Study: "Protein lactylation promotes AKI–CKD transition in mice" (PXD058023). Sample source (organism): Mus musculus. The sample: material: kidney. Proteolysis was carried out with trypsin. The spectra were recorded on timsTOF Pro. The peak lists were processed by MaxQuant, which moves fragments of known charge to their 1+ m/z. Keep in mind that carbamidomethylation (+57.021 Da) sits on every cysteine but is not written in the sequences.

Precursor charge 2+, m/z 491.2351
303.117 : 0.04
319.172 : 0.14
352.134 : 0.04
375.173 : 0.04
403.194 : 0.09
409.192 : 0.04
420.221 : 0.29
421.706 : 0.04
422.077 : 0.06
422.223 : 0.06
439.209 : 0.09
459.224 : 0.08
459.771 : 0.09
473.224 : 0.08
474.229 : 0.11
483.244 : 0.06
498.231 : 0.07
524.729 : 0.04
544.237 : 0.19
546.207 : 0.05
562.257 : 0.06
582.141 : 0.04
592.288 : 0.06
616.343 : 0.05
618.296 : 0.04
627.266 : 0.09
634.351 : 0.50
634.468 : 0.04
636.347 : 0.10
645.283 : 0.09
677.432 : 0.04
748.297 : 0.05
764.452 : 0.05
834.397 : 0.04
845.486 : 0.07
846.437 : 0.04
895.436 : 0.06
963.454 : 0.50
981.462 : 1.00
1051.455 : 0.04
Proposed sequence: EMSK(+86.04)TSGR
ID confidence: 40%
Ion assignments:
  319.172 y3
  420.221 y4
  634.351 y5
  562.257 b4
  403.194 y4-NH3
  616.343 y5-H2O
  834.397 y7-H2O
  544.237 b4-H2O
  645.283 b5-H2O
  981.462 precursor